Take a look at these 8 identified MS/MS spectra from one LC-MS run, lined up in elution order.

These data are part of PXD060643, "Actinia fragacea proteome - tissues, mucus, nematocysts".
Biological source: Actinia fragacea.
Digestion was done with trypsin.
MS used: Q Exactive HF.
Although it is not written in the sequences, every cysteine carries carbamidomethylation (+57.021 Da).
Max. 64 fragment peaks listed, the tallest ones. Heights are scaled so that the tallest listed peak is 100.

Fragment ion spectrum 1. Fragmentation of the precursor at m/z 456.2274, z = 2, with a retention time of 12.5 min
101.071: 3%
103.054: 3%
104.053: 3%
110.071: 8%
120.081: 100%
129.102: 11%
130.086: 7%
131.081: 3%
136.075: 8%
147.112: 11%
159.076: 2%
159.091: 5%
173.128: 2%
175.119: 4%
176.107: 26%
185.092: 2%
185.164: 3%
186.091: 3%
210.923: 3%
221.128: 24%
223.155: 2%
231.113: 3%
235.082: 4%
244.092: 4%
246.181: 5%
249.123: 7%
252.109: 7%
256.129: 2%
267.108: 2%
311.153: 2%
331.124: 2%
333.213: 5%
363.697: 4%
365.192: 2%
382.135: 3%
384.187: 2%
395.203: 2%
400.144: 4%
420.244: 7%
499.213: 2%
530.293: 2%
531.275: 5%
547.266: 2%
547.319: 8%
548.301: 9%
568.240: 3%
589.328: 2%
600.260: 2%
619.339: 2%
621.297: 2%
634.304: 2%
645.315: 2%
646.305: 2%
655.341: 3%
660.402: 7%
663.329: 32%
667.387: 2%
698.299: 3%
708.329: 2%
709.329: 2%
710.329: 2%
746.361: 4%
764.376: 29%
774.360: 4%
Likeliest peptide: FTDQSSVK (99%)
Formula: C39H62N10O15
Theoretical neutral mass: 910.4396 Da
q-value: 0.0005
Annotation: 147.112 [y1 +K], 246.181 [y2 +V], 333.213 [y3 +S], 420.244 [y4 +S], 548.301 [y5 +Q], 663.329 [y6 +D], 764.376 [y7 +T], 249.123 [b2 +FT], 129.102 [y1-H2O], 130.086 [y1-NH3], 530.293 [y5-H2O], 531.275 [y5-NH3], 645.315 [y6-H2O], 646.305 [y6-NH3], 746.361 [y7-H2O], 231.113 [b2-H2O], 221.128 [a2], 244.092 [int DQ], 331.124 [int DQS], 101.071 [Q immonium], 120.081 [F immonium]

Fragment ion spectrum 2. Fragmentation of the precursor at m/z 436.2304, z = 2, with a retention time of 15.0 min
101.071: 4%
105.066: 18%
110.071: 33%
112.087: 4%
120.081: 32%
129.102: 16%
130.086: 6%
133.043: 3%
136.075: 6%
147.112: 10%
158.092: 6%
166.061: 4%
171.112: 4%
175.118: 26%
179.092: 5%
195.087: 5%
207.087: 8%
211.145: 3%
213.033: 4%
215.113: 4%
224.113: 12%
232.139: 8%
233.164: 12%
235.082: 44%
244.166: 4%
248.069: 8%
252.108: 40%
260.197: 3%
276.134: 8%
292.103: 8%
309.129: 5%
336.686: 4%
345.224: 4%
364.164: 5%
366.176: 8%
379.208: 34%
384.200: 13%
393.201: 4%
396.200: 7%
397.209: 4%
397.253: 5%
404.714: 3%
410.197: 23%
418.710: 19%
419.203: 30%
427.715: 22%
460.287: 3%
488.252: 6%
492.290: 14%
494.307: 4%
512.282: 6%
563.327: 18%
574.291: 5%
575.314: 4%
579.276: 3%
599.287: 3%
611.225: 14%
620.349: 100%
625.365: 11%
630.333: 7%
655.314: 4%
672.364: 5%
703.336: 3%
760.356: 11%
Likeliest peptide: NHGAFLGR (99%)
Formula: C38H58N14O10
Theoretical neutral mass: 870.4460 Da
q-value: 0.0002
Annotation: 175.118 [y1 +R], 232.139 [y2 +G], 345.224 [y3 +L], 492.290 [y4 +F], 563.327 [y5 +A], 620.349 [y6 +G], 379.208 [y7++ +H], 252.108 [b2 +NH], 309.129 [b3 +G], 158.092 [y1-NH3], 215.113 [y2-NH3], 235.082 [b2-NH3], 292.103 [b3-NH3], 224.113 [a2], 427.715 [prec-NH3++], 171.112 [int LG], 195.087 [int HG], 276.134 [int GAF], 110.071 [H immonium], 112.087 [R-NH3 immonium], 120.081 [F immonium]

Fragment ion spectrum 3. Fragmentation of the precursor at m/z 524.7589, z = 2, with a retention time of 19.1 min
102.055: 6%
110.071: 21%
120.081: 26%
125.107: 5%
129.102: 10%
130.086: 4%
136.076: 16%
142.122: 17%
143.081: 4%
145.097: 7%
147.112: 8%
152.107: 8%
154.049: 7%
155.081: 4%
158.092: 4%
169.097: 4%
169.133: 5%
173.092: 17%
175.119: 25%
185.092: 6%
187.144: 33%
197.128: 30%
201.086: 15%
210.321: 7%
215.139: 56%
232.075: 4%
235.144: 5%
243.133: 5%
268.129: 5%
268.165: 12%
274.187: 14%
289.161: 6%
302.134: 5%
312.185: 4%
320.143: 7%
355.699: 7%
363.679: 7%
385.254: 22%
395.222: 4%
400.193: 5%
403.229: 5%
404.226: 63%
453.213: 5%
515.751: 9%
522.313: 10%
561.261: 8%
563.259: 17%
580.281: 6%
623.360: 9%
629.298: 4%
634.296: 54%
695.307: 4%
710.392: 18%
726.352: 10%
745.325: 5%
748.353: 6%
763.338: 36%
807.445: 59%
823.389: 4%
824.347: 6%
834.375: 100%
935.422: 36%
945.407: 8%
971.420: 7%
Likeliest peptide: LTAEACEVR (99%)
Formula: C42H73N13O16S
Theoretical neutral mass: 1047.5019 Da
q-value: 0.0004
Annotation: 175.119 [y1 +R], 274.187 [y2 +V], 403.229 [y3 +E], 563.259 [y4 +C], 634.296 [y5 +A], 763.338 [y6 +E], 834.375 [y7 +A], 935.422 [y8 +T], 215.139 [b2 +LT], 158.092 [y1-NH3], 745.325 [y6-H2O], 197.128 [b2-H2O], 268.165 [b3-H2O], 187.144 [a2], 515.751 [prec-H2O++], 145.097 [int TA-CO], 155.081 [int TA-H2O], 173.092 [int TA], 201.086 [int AE], 232.075 [int AC], 302.134 [int TAE], 102.055 [E immonium]
Probably co-isolated: ELPSTHPIR, 2+, precursor 525.29. Ions: 243.133 [b2], 385.254 [y3], 522.313 [y4], 623.360 [y5], 710.392 [y6], 807.445 [y7]

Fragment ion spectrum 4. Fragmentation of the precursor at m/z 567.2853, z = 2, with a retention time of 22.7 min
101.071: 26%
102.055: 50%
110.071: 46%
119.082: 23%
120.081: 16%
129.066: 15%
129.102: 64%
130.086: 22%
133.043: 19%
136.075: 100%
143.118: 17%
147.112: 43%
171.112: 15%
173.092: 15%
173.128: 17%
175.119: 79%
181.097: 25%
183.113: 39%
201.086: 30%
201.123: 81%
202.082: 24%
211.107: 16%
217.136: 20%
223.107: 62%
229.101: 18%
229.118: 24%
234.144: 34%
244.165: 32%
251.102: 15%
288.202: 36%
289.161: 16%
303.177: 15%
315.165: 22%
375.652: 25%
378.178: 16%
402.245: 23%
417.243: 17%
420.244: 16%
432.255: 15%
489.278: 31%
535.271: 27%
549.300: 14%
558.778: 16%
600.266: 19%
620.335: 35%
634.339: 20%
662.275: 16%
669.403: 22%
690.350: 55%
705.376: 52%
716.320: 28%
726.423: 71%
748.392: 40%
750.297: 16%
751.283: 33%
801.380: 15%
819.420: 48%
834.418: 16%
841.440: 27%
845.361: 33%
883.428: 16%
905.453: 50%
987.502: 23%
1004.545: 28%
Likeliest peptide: EVAEAVDSVSK (99%)
Formula: C47H80N12O20
Theoretical neutral mass: 1132.5612 Da
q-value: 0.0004
Annotation: 147.112 [y1 +K], 234.144 [y2 +S], 420.244 [y4 +SV], 535.271 [y5 +D], 634.339 [y6 +V], 705.376 [y7 +A], 834.418 [y8 +E], 905.453 [y9 +A], 229.118 [b2 +EV], 129.102 [y1-H2O], 130.086 [y1-NH3], 987.502 [y10-NH3], 211.107 [b2-H2O], 102.055 [a1], 201.123 [a2], 558.778 [prec-NH3++]

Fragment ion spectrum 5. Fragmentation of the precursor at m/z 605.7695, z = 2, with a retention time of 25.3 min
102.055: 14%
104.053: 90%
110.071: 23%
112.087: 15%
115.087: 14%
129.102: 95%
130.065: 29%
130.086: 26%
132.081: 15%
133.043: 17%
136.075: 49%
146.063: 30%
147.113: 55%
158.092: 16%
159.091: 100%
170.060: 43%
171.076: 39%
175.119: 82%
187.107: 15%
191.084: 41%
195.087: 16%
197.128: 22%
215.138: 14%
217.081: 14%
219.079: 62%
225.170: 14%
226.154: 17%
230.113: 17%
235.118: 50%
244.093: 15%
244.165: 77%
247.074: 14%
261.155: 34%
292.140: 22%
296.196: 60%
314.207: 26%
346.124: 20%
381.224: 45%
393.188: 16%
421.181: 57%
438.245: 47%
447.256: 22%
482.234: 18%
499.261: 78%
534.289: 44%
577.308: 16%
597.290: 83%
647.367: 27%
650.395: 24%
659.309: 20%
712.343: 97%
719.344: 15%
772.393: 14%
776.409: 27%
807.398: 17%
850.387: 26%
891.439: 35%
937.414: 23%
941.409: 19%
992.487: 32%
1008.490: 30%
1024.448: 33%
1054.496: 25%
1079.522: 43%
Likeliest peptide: WGCTNNAYPK (90%)
Formula: C53H75N15O16S
Theoretical neutral mass: 1209.5237 Da
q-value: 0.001
Annotation: 147.113 [y1 +K], 244.165 [y2 +P], 807.398 [y7], 1024.448 [y9 +GC], 129.102 [y1-H2O], 130.086 [y1-NH3], 226.154 [y2-H2O], 133.043 [C(cam) immonium], 136.075 [Y immonium], 159.091 [W immonium]
Probably co-isolated: MSTDEISSVNK, 2+, precursor 605.79. Ions: 219.079 [b2], 261.155 [y2], 447.256 [y4], 534.289 [y5], 776.409 [y7], 891.439 [y8], 992.487 [y9], 1079.522 [y10]

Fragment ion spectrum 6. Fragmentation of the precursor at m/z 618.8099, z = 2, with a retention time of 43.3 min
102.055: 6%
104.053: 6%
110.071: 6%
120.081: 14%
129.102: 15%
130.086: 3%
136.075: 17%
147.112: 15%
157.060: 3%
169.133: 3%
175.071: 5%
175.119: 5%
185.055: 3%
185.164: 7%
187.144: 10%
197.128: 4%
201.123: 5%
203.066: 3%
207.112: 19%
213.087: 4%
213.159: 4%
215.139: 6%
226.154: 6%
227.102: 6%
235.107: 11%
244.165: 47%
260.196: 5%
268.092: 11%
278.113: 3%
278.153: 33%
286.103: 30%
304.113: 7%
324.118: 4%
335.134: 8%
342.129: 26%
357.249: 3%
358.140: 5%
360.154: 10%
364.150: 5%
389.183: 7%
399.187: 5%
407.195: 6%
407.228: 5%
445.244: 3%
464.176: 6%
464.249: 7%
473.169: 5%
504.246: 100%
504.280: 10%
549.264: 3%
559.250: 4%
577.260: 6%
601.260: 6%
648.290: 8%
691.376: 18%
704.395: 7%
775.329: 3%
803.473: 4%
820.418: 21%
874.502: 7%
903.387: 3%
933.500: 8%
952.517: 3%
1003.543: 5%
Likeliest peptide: DSTLEGYNIPK (99%)
Formula: C54H85N13O20
Theoretical neutral mass: 1235.6034 Da
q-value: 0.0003
Annotation: 147.112 [y1 +K], 244.165 [y2 +P], 357.249 [y3 +I], 691.376 [y6 +GYN], 820.418 [y7 +E], 933.500 [y8 +L], 203.066 [b2 +DS], 304.113 [b3 +T], 129.102 [y1-H2O], 130.086 [y1-NH3], 226.154 [y2-H2O], 185.055 [b2-H2O], 286.103 [b3-H2O], 399.187 [b4-H2O], 175.071 [a2], 335.134 [int GYN], 464.176 [int EGYN], 102.055 [E immonium], 136.075 [Y immonium]
Probably co-isolated: AYEAVTVPYPK, 2+, precursor 619.33. Ions: 235.107 [b2], 364.150 [b3], 407.228 [y3], 504.280 [y4], 704.395 [y6], 874.502 [y8], 1003.543 [y9]

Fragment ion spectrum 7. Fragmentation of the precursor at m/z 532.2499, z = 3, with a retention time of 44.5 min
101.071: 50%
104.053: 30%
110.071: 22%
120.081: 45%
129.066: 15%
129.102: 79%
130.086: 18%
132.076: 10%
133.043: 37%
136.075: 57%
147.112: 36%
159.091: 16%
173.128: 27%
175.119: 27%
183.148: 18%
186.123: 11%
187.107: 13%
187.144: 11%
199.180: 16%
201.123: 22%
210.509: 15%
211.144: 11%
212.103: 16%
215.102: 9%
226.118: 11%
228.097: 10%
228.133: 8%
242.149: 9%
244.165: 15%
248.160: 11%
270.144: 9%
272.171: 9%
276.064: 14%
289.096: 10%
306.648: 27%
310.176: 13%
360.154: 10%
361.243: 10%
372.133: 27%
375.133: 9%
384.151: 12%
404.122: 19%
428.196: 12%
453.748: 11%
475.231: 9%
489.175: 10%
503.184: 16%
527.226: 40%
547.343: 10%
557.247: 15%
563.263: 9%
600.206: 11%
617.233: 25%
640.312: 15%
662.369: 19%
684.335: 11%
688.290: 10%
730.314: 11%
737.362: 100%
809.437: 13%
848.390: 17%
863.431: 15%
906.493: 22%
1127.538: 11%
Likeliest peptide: GACDVNIQPIGCYK (99%)
Formula: C67H107N19O22S2
Theoretical neutral mass: 1593.7279 Da
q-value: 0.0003
Annotation: 147.112 [y1 +K], 310.176 [y2 +Y], 527.226 [y4 +GC], 640.312 [y5 +I], 737.362 [y6 +P], 129.066 [b2 +GA], 289.096 [b3 +C], 404.122 [b4 +D], 617.233 [b6 +VN], 730.314 [b7 +I], 129.102 [y1-H2O], 130.086 [y1-NH3], 848.390 [y7-NH3], 600.206 [b6-NH3], 101.071 [a2], 375.133 [int CDV], 428.196 [int PIGC], 489.175 [int CDVN], 133.043 [C(cam) immonium], 136.075 [Y immonium]

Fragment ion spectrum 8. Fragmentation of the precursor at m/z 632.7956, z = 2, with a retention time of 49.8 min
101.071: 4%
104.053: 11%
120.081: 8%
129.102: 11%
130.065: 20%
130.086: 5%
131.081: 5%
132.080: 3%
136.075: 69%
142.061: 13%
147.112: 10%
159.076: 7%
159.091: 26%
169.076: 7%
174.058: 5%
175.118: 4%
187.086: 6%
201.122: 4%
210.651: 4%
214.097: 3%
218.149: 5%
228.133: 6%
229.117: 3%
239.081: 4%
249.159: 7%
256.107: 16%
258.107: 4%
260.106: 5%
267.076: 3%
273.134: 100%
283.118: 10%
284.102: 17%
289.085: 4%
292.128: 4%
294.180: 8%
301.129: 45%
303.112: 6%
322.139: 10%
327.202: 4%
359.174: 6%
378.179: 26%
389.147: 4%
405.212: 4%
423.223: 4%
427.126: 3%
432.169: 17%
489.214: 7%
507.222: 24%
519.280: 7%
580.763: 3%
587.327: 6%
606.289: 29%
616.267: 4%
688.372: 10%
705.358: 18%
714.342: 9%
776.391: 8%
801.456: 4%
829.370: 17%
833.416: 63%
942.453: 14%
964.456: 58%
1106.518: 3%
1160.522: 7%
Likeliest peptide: NWMGAVVECAK (99%)
Formula: C54H85N15O16S2
Theoretical neutral mass: 1263.5740 Da
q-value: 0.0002
Annotation: 147.112 [y1 +K], 218.149 [y2 +A], 378.179 [y3 +C], 507.222 [y4 +E], 606.289 [y5 +V], 705.358 [y6 +V], 776.391 [y7 +A], 833.416 [y8 +G], 964.456 [y9 +M], 301.129 [b2 +NW], 432.169 [b3 +M], 129.102 [y1-H2O], 130.086 [y1-NH3], 201.122 [y2-NH3], 489.214 [y4-H2O], 283.118 [b2-H2O], 284.102 [b2-NH3], 273.134 [a2], 228.133 [int GAV], 229.117 [int VE], 260.106 [int MGA], 327.202 [int GAVV], 359.174 [int MGAV], 389.147 [int VEC], 104.053 [M immonium], 159.091 [W immonium]